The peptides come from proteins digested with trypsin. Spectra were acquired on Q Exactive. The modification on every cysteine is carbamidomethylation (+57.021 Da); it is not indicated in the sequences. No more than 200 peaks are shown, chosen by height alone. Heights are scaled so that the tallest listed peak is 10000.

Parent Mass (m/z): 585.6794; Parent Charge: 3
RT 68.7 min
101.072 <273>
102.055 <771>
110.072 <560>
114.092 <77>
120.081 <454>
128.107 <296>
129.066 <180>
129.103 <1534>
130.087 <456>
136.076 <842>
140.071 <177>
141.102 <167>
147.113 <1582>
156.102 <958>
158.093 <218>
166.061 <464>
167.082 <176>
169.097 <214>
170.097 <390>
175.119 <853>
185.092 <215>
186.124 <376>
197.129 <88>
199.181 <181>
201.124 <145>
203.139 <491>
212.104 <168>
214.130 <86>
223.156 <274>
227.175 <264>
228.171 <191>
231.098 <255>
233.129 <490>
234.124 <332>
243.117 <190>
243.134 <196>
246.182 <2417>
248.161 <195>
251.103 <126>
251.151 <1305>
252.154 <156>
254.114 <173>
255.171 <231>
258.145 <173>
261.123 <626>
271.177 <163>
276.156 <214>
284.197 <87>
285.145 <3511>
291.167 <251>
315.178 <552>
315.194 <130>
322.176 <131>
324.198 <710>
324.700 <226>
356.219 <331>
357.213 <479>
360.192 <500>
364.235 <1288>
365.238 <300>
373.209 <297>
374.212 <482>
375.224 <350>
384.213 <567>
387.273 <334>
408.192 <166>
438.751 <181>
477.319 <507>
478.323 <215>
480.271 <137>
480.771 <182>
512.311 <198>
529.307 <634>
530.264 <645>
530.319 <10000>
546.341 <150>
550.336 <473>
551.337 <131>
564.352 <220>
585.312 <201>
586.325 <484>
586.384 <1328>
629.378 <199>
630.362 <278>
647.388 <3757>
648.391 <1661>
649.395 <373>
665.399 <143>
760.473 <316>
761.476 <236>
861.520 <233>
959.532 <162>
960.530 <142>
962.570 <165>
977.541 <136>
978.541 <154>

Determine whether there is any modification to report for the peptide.
No.

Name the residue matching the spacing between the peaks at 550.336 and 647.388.
Observed difference: 97.052. Matching residue: proline (P). Residue mass: 97.053.

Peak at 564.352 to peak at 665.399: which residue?
The spacing of 101.047 matches threonine (T), whose residue mass is 101.048.

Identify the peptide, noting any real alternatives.
IHLISTQTTIPYVLR
How sure: 0.99
Other candidates: none in contention

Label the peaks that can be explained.
y1 175.12; y3 387.27; y4 550.34; y5 647.39; y5++ 324.20; y6 760.47; y7 861.52; y8 962.57; b2 251.15; b3 364.24; b4 477.32; b5 564.35; b6 665.40; y1-NH3 158.09; y2-NH3 271.18; y5-NH3 630.36; b5-H2O 546.34; b8-H2O++ 438.75; b9-H2O 977.54; a2 223.16; int(PYV) 360.19; Imm-Q 101.07; Imm-H 110.07; Imm-Y 136.08; b2 iso1 252.15; y5++ iso1 324.70; b3 iso1 365.24; b4 iso1 478.32; y4 iso1 551.34; y5 iso1 648.39; y5 iso2 649.40; y6 iso1 761.48; b9-H2O iso1 978.54

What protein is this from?
Fibrinogen gamma chain (FGG, F6W2Y1), residues 266 to 280.